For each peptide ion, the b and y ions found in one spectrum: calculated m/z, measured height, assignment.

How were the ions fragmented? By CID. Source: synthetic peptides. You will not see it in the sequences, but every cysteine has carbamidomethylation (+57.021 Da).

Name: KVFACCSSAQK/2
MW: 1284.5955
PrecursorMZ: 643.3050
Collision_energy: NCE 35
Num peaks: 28
228.171 46 b2
275.171 29 y2
303.657 1 b5++
346.208 46 y3
375.239 58 b3
383.672 4 b6++
420.671 35 y7++
427.188 4 b7++
433.241 55 y4
446.276 70 b4
456.189 17 y8++
470.704 6 b8++
506.223 11 b9++
520.273 81 y5
529.723 54 y9++
570.252 51 b10++
579.258 175 y10++
606.307 62 b5
680.303 145 y6
766.337 44 b6
840.334 308 y7
853.370 36 b7
911.371 417 y8
940.402 64 b8
1011.439 160 b9
1058.439 999 y9
1139.497 201 b10
1157.508 419 y10

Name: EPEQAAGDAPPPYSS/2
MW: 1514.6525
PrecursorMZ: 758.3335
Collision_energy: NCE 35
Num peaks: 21
227.103 1 b2
356.145 5 y3
453.198 25 y4
484.204 15 b4
550.251 114 y5
555.241 36 b5
626.278 138 b6
647.304 999 y6
683.299 33 b7
718.341 104 y7
798.326 87 b8
833.368 18 y8
869.364 960 b9
890.389 136 y9
961.426 53 y10
966.416 67 b10
1032.463 22 y11
1063.469 20 b11
1160.522 12 y12
1289.564 1 y13
1323.585 45 b13

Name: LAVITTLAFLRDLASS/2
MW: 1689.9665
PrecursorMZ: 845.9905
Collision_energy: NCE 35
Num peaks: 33
264.119 15 y3
284.197 42 b3
377.203 19 y4
397.281 33 b4
490.264 15 y9++
492.230 54 y5
498.329 51 b5
597.330 33 y11++
599.376 78 b6
600.379 81 b11++
648.331 300 y6
657.893 363 b12++
704.396 101 y13++
712.460 201 b7
714.435 642 b13++
749.953 985 b14++
761.415 283 y7
783.497 197 b8
789.448 999 y15++
793.469 863 b15++
908.484 235 y8
930.566 160 b9
979.521 295 y9
1043.650 175 b10
1092.605 145 y10
1193.652 140 y11
1199.751 227 b11
1294.700 103 y12
1314.778 211 b12
1407.784 27 y13
1427.862 359 b13
1498.899 97 b14
1506.853 4 y14

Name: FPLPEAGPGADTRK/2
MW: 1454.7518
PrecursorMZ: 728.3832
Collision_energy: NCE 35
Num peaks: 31
245.128 101 b2
303.214 33 y2
358.213 184 b3
401.214 17 y8++
404.262 598 y3
436.733 98 y9++
455.265 33 b4
501.254 69 y10++
519.289 75 y4
549.781 999 y11++
584.308 126 b5
590.326 93 y5
606.323 501 y12++
647.347 68 y6
654.849 269 y13++
655.330 428 b13++
655.345 428 b6
712.366 444 b7
744.400 260 y7
801.421 380 y8
809.419 70 b8
866.441 32 b9
872.458 237 y9
937.478 54 b10
1001.501 71 y10
1052.505 638 b11
1098.554 840 y11
1153.552 28 b12
1211.638 125 y12
1308.691 3 y13
1309.654 42 b13

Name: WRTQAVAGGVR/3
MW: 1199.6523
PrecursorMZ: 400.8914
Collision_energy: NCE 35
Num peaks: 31
166.108 1 y3++
172.097 1 b2++
175.119 10 y1
194.619 7 y4++
222.621 1 b3++
230.137 180 y5++
274.187 13 y2
279.672 79 y6++
286.651 14 b4++
315.190 16 y7++
322.169 109 b5++
331.209 103 y3
343.188 19 b2
371.703 999 b6++
379.219 6 y8++
388.230 614 y4
407.222 182 b7++
429.743 19 y9++
435.733 65 b8++
444.235 9 b3
459.267 799 y5
464.243 10 b9++
507.794 16 y10++
558.336 52 y6
572.294 38 b4
629.373 10 y7
643.331 149 b5
742.399 89 b6
757.432 1 y8
813.437 3 b7
927.480 1 b9

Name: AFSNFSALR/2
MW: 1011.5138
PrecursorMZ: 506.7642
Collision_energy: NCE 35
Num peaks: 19
175.119 82 y1
219.113 229 b2
288.203 119 y2
297.174 8 y5++
306.145 87 b3
354.195 3 y6++
359.240 121 y3
397.711 108 y7++
420.188 82 b4
446.272 375 y4
471.246 150 y8++
567.256 117 b5
593.341 246 y5
654.288 32 b6
707.383 156 y6
725.325 47 b7
794.416 999 y7
838.409 67 b8
941.484 4 y8

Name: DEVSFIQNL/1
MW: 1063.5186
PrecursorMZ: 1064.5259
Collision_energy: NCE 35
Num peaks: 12
344.145 76 b3
374.203 140 y3
431.177 26 b4
487.287 248 y4
578.246 163 b5
634.356 144 y5
691.330 999 b6
721.388 305 y6
819.388 514 b7
820.456 232 y7
933.431 726 b8
949.499 20 y8

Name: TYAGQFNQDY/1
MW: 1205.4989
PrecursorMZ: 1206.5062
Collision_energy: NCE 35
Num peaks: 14
336.155 1 b3
393.177 7 b4
425.167 33 y3
521.235 88 b5
539.210 108 y4
668.304 224 b6
686.278 273 y5
782.347 196 b7
814.337 99 y6
871.358 335 y7
910.405 428 b8
942.395 884 y8
1025.432 999 b9
1105.458 31 y9